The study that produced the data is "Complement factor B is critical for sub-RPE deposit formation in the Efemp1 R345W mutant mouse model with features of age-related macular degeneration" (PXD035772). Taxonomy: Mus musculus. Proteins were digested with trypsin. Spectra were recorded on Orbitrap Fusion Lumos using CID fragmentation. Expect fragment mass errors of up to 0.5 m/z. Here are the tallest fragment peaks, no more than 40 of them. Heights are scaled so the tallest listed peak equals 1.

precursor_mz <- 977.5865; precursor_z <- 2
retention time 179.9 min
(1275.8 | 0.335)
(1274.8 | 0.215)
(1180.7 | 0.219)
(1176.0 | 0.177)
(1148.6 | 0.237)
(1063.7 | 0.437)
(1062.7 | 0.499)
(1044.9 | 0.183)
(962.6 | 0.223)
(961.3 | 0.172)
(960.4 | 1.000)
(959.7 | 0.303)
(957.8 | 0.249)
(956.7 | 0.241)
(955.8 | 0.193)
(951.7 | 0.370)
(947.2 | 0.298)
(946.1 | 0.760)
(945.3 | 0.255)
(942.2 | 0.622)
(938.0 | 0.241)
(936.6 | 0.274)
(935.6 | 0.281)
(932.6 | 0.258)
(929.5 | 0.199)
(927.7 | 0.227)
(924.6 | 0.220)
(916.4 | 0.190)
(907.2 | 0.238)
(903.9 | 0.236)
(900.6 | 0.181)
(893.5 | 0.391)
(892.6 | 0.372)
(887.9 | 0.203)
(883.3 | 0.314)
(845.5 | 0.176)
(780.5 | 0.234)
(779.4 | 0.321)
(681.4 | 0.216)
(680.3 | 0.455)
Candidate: (tmt)-FSTDVLPTLLVYK(tmt)
Certainty: strong
Chemical formula: C88[13C]8H154N16[15N]2O24; Monoisotopic mass: 1953.1592 Da; Mass error: -0.4 ppm; Bonds covered: 3 of 12; Organism: Mus musculus; Measured neutral mass: 1953.158 Da
What each peak is:
m/z 680.3: b4
m/z 681.4: b4 isotope
m/z 779.4: b5
m/z 892.6: b6
m/z 1062.7: y7
m/z 1176.0: y8
m/z 1274.8: y9